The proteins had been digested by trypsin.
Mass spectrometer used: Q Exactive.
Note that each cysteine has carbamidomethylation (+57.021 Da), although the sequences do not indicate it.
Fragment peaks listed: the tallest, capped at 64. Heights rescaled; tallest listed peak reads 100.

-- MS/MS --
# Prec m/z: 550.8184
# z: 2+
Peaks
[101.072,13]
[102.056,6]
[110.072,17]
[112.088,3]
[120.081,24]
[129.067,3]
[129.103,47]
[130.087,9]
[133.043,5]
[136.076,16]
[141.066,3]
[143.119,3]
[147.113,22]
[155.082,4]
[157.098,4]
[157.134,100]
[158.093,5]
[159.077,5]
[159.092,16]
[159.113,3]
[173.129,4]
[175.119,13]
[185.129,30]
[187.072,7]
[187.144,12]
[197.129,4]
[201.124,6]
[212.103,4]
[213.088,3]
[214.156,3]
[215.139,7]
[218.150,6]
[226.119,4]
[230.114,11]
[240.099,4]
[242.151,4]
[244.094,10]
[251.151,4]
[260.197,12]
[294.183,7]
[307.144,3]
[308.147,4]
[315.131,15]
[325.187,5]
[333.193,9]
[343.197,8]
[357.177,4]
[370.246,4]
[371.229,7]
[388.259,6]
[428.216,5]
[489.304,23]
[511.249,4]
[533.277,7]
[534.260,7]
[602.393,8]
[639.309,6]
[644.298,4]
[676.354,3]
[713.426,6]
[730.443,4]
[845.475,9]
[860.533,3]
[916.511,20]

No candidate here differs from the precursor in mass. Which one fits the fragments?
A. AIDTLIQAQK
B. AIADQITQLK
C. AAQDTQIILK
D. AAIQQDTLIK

Answer: B, AIADQITQLK.

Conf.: secure
Fragment assignments:
ion	m/z
Q immonium	101.07
y1-18	129.10
y1-17	130.09
y1	147.11
a2	157.13
AD-28 internal	159.08
b2	185.13
AD internal	187.07
IT-28 internal	187.14
IT-18 internal	197.13
TQ-18 internal	212.10
QI-28 internal	214.16
IT internal	215.14
TQ internal	230.11
QI internal	242.15
DQ internal	244.09
y2	260.20
ADQ internal	315.13
QIT-18 internal	325.19
QIT internal	343.20
DQI internal	357.18
y3-18	370.25
y3-17	371.23
y3	388.26
IADQ internal	428.22
y4	489.30
y5	602.39
y6-17	713.43
y6	730.44
y7	845.48
y8	916.51